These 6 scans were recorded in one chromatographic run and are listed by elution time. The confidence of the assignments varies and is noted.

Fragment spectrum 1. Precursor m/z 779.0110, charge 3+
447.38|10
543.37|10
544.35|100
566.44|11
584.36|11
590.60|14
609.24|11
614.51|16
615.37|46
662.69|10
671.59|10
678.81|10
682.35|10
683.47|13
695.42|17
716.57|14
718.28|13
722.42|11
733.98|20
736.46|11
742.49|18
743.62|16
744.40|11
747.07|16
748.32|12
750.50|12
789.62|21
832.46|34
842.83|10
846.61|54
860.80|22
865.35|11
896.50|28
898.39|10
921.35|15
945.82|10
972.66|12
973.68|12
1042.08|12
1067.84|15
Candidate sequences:
#1 INNC[Carbamidomethyl]KFDEYFSAGC[Propionamide]APGSQR (confidence 35%)
Peaks accounted for: y4 447.38, y5 544.35, y6 615.37, y7 789.62, y8 846.61, y13++ 722.42, b15++ 896.50, b17++ 973.68

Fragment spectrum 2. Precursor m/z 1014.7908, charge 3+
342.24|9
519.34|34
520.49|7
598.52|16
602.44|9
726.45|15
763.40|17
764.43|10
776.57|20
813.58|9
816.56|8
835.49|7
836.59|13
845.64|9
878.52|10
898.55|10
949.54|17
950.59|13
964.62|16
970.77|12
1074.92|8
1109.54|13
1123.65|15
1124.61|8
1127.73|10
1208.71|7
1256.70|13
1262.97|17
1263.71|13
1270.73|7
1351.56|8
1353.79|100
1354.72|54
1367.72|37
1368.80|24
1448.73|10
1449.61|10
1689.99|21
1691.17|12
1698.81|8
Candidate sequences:
#1 LVEKQQSTC[Carbamidomethyl]KE[Methyl]TGWPFC[Carbamidomethyl]ADEDWGEK (confidence 45%)
#2 LVEKQQSTC[Carbamidomethyl]K[Methyl]ETGWPFC[Carbamidomethyl]ADEDWGEK (confidence 35%)
The site of the modification is ambiguous.
Peaks accounted for (best match): y4 519.34, y6 763.40, y7 878.52, y8 949.54, y9 1109.54, y10 1256.70, y11 1353.79, y22++ 1351.56, b3 342.24, b5 598.52, b6 726.45, b7 813.58, b14 1689.99, b14++ 845.64, b21++ 1262.97, b24++ 1448.73, y4 13C 520.49, y6 13C 764.43, y8 13C 950.59, y11 13C 1354.72, b14 13C 1691.17

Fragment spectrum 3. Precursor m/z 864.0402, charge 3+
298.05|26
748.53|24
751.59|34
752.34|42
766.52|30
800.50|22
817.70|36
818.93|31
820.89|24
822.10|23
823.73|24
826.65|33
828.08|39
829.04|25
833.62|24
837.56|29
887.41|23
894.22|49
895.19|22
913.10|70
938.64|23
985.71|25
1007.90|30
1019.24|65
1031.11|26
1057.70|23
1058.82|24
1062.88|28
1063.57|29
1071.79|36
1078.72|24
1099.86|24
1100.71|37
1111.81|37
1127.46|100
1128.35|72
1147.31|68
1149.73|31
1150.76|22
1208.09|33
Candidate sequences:
#1 C[Carbamidomethyl]HAANPN[Deamidated]GRYYWGGAYTWDMAK (confidence 60%)
Peaks accounted for: y6 751.59, y8 985.71, y10 1099.86, y15++ 913.10, y17++ 1019.24, y19++ 1111.81, y20++ 1147.31, b2 298.05, b7 766.52, b8 823.73

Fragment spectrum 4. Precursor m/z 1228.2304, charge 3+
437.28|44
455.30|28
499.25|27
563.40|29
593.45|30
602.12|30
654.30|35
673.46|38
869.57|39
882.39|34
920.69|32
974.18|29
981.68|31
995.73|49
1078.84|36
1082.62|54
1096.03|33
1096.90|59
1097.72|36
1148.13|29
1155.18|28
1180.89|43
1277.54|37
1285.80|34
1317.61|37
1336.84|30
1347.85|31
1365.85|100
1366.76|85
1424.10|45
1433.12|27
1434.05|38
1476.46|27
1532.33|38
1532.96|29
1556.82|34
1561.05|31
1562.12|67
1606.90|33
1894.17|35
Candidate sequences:
#1 ELTEFAKTC[Carbamidomethyl]VADESHAGC[Carbamidomethyl]DKSLHTLFGDELC[Propionamide]K (confidence 35%)
Peaks accounted for: y4 563.40, y7 882.39, y8 995.73, y9 1096.90, y12 1434.05, y13 1562.12, y16 1894.17, y25++ 1433.12, y27++ 1532.33, b8 920.69, b12 1365.85, b28++ 1561.05, y17-H2O++ 974.18, b4-H2O 455.30, b12-H2O 1347.85, y9 13C 1097.72, b12 13C 1366.76

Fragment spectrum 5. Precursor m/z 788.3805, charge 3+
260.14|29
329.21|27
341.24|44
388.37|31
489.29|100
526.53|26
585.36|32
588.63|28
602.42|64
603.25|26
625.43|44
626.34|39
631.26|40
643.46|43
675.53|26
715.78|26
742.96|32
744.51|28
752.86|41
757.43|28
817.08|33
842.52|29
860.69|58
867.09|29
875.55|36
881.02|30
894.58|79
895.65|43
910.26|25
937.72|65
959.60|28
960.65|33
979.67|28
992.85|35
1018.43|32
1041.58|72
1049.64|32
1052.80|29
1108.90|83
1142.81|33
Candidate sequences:
#1 NNVESVSQ[Deamidated]TSSSTFEYITQLK (confidence 35%)
#2 N[Deamidated]NVESVSQTSSSTFEYITQLK (confidence 35%)
#3 NN[Deamidated]VESVSQTSSSTFEYITQLK (confidence 20%)
The site of the modification is ambiguous.
Peaks accounted for (best match): y2 260.14, y3 388.37, y4 489.29, y5 602.42, y7 894.58, y8 1041.58, y9 1142.81, y13++ 752.86, y18++ 1018.43, b6 643.46, b9 960.65, b19++ 1052.80, b6-H2O 625.43, b8-NH3 842.52, b18-H2O++ 979.67, y5 13C 603.25, y7 13C 895.65

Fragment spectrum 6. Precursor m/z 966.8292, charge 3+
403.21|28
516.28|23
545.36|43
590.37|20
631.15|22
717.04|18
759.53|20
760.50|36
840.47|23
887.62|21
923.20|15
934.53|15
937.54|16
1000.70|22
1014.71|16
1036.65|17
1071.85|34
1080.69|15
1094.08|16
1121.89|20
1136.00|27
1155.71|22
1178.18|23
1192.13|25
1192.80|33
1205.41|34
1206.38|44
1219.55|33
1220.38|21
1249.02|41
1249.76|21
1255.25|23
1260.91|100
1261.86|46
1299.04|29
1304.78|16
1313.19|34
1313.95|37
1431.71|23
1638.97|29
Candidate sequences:
#1 IC[Carbamidomethyl]EIIQDSVTSELQPYLQTLPVTTK and a sodium ion in place of a proton (+21.982 Da), position not fixed by the fragments (confidence 40%)
Peaks accounted for: y5 545.36, y7 759.53, y8 887.62, y9 1000.70, y11 1260.91, y11++ 631.15, y19++ 1071.85, y20++ 1136.00, y21++ 1192.13, y22++ 1249.02, y23++ 1313.19, b3 403.21, b4 516.28, b14 1638.97, y11 13C 1261.86

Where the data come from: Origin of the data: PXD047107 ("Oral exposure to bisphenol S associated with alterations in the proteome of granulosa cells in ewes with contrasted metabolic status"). This sample is of Ovis aries origin. The study examines how chronic oral bisphenol S exposure (0 or 50 µg/kg/day) affects the granulosa cell proteome of ewes on restricted or well-fed diets, in a 2x2 design with 4 pooled biological replicates per group. Conditions of this sample: strain: Ile-de-France; material: granulosa cells from preovulatory follicles; fraction: gel band 2. The sample was digested using trypsin. Spectra were acquired on LTQ Orbitrap Velos. Fragment m/z values are accurate only to about 0.5.